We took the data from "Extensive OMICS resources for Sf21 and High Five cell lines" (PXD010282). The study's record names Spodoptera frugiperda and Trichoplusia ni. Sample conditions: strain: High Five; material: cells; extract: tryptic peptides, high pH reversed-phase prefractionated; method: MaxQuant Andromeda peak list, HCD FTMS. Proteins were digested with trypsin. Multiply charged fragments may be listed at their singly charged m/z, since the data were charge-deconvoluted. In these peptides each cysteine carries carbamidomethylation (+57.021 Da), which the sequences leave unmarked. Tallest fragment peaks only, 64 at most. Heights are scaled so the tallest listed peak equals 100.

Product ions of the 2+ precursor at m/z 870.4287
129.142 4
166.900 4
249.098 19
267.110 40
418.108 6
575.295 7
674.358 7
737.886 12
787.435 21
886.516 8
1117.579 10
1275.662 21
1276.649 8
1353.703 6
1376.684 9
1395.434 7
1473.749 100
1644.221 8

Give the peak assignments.
y5 = 575.30; y6 = 674.36; y7 = 787.44; y8 = 886.52; y10 = 1117.58; y12 = 1275.66; y13 = 1376.68; y14 = 1473.75; b2 = 267.11; b2-H2O = 249.10

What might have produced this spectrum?
1. EHPTGTCAVLVTGQNR (high)

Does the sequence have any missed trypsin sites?
Missed cleavages: none.

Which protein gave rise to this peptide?
Adenosine kinase (LOC113503681, A0A7E5WMF2, Trichoplusia ni), residues 145 to 160.

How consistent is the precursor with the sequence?
The error is +0.4 ppm, given a calculated m/z of 870.4283.